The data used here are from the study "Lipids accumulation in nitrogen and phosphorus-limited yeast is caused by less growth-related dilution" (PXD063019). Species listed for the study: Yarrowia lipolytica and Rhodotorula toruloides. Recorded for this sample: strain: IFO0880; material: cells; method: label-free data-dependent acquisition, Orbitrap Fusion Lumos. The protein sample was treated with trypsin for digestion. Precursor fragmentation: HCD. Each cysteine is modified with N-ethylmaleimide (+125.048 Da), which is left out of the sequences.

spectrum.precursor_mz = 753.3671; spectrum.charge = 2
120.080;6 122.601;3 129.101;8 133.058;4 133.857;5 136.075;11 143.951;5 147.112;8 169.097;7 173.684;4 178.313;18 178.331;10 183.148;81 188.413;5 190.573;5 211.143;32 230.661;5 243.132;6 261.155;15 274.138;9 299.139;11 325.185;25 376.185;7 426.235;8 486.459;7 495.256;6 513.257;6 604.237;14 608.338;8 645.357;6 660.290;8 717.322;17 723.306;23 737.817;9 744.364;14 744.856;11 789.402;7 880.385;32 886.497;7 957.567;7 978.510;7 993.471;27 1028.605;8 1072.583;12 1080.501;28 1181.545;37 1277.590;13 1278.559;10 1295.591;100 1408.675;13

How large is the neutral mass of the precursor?
1504.720 Da, i.e. (m/z − 1.00728) × 2.

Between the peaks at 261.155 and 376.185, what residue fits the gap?
The residue mass of aspartate (D) is 115.027, which matches the gap of 115.030.

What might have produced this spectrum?
PINTSLYLCDNK [almost certain]

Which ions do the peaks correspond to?
147.112 → y1
261.155 → y2
376.185 → y3
604.237 → y4
717.322 → y5
880.385 → y6
993.471 → y7
1080.501 → y8
1181.545 → y9
1295.591 → y10
1408.675 → y11
211.143 → b2
325.185 → b3
426.235 → b4
789.402 → b7
129.101 → y1-H2O
1277.590 → y10-H2O
1278.559 → y10-NH3
495.256 → b5-H2O
608.338 → b6-H2O
183.148 → a2
744.364 → parent-H2O++
744.856 → parent-NH3++
136.075 → imm(Y)

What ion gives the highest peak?
m/z 1295.591 = y10; the last 10 residues (NTSLYLCDNK), charge 1+.

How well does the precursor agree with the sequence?
Error -2.3 ppm vs. calculated m/z 753.3689.

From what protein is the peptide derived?
Peptide chain release factor eRF1/aRF1 (B0I71DRAFT_126160, A0A1H6PZS8, Yarrowia lipolytica), residues 121 to 132; number of other genes with the same peptide: 4.